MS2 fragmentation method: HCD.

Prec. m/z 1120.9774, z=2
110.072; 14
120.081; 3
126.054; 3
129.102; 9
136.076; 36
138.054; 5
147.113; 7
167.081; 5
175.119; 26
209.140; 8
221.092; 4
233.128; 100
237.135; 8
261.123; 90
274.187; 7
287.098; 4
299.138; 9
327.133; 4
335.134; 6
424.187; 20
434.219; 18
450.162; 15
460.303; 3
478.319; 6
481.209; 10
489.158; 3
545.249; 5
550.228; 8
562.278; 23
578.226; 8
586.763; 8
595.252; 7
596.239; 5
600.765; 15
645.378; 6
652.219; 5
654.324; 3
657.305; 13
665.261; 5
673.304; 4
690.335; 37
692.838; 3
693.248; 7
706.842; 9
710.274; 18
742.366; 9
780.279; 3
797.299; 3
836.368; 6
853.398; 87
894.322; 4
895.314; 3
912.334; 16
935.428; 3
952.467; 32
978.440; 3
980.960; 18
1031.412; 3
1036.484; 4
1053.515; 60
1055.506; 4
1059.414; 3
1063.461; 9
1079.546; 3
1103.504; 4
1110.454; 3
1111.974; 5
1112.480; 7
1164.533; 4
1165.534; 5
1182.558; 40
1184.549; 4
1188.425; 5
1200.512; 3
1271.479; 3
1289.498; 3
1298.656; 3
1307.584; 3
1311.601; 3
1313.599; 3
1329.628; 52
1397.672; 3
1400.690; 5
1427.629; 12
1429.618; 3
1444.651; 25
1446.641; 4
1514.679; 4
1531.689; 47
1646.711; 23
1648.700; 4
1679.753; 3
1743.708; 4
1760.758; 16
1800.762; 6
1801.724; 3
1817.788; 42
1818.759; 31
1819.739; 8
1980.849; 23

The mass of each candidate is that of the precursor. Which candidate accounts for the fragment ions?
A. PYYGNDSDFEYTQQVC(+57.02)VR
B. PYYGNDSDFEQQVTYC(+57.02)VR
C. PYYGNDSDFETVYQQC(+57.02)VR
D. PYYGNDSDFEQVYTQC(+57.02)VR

Option C. Matched b and y fragment ions: 21 for A, 21 for B, 24 for C and 22 for D.

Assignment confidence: 99%
Assigned peaks: F immonium = 120.081, Y immonium = 136.076, y1 = 175.119, YG internal = 221.092, a2 = 233.128, b2 = 261.123, y2 = 274.187, GND internal = 287.098, YY-CO internal = 299.138, YY internal = 327.133, YGN internal = 335.134, b3 = 424.187, y3 = 434.219, YGND internal = 450.162, b4 = 481.209, y4-NH3 = 545.249, y4 = 562.278, b5-NH3 = 578.226, b5 = 595.252, y5-NH3 = 673.304, y5 = 690.335, b6-NH3 = 693.248, b6 = 710.274, b7-NH3 = 780.279, y6-NH3 = 836.368, y6 = 853.398, b8-H2O = 894.322, b8-NH3 = 895.314, b8 = 912.334, y7 = 952.467, a9 = 1031.412, y8-NH3 = 1036.484, y8 = 1053.515, b9 = 1059.414, precursor-H2O++ = 1111.974, precursor-H2O++ 13C = 1112.480, y9-NH3 = 1165.534, y9 = 1182.558, b11-H2O = 1271.479, b11 = 1289.498, y10 = 1329.628, y11-NH3 = 1427.629, y11 = 1444.651, y12 = 1531.689, y13 = 1646.711, y14 = 1760.758, y15-NH3 = 1800.762, y15 = 1817.788, y16 = 1980.849